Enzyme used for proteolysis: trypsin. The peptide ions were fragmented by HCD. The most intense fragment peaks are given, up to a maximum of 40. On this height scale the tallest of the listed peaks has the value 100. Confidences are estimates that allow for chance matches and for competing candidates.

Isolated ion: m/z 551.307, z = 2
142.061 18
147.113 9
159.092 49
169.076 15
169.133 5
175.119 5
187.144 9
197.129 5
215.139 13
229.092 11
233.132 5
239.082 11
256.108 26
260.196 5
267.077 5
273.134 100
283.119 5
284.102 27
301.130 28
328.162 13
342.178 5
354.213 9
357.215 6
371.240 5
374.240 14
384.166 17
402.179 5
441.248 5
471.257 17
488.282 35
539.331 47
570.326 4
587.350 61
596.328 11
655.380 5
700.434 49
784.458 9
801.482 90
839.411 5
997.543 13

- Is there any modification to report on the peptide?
  The answer is no.

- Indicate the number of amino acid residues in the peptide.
  Peptide length = 9 residues.

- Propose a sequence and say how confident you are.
  1. NWTIVNNLK [99%]

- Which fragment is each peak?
  - a(2), 273.134
- y(7), 801.482
- y(5), 587.350
- imm. W, 159.092
- y(6), 700.434
- y(4), 488.282
- b(2), 301.130
- b(2)-17, 284.102
- b(3)-18, 384.166
- y(4)-17, 471.257
- y(3), 374.240
- internal TI, 215.139
- internal VNN, 328.162
- internal NN, 229.092
- y(7)-17, 784.458
- y(1), 147.113
- internal TI-28, 187.144
- y(3)-17, 357.215
- b(3), 402.179
- internal IVNN, 441.248
- b(2)-18, 283.119
- internal TI-18, 197.129
- internal NNL, 342.178
- y(2), 260.196
- y(5)-17, 570.326

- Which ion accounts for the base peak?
  The signal at m/z 273.134 is annotated a(2): the first 2 residues (NW), charge 1+, minus CO.

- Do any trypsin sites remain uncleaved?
  No site was missed.